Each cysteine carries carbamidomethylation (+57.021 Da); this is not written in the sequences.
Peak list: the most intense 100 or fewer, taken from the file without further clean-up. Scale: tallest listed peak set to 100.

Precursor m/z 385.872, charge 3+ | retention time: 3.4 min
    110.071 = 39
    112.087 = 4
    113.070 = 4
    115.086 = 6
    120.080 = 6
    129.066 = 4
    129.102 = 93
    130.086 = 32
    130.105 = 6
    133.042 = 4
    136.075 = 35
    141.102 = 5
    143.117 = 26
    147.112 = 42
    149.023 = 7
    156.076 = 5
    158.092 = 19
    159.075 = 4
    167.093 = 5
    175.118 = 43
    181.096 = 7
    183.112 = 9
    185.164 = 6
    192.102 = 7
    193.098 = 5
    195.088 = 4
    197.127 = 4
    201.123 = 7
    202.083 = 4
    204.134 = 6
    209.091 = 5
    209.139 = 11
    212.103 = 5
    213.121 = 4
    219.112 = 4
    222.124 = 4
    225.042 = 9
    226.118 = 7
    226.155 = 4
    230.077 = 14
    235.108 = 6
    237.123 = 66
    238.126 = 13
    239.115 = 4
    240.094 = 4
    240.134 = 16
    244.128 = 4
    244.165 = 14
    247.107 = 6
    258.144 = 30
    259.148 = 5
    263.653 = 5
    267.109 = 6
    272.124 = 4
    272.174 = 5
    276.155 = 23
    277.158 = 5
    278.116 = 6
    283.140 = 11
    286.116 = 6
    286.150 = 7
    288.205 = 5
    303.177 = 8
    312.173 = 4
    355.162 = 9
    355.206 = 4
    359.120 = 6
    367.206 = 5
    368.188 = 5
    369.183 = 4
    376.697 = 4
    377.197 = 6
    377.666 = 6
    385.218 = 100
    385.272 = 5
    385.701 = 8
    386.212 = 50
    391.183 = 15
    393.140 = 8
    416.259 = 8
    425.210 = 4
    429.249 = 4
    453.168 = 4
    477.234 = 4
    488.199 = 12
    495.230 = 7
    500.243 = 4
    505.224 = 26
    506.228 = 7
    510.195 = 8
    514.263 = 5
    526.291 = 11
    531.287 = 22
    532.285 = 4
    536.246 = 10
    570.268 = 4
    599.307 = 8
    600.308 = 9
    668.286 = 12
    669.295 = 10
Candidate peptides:
1) KEEKDPGQPK	98%
PTMs: none
Molecular formula: C49H82N14O18
Calculated mass: 1154.5932 Da
Share of listed intensity explained: 23%
Measured neutral mass: 1154.594 Da
Peak labels: 147.112 -> y1, 244.165 -> y2, 429.249 -> y4, 526.291 -> y5, 263.653 -> y5 2+, 514.263 -> y9 2+, 258.144 -> b2, 129.102 -> y1-H2O, 130.086 -> y1-NH3, 226.155 -> y2-H2O, 376.697 -> y7-NH3 2+, 240.134 -> b2-H2O, 369.183 -> b3-H2O, 130.105 -> y1-H2O iso1, 259.148 -> b2 iso1

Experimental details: Origin (species): Homo sapiens. Sample conditions: strain: HEK293T; material: cells; genotype: overexpression of Flag-tagged Amuc_2172; treatment: bait: Flag-Amuc_2172; extract: anti-Flag immunoprecipitation. Digest: trypsin. MS2 spectra: HCD, acquired on Orbitrap Fusion Lumos.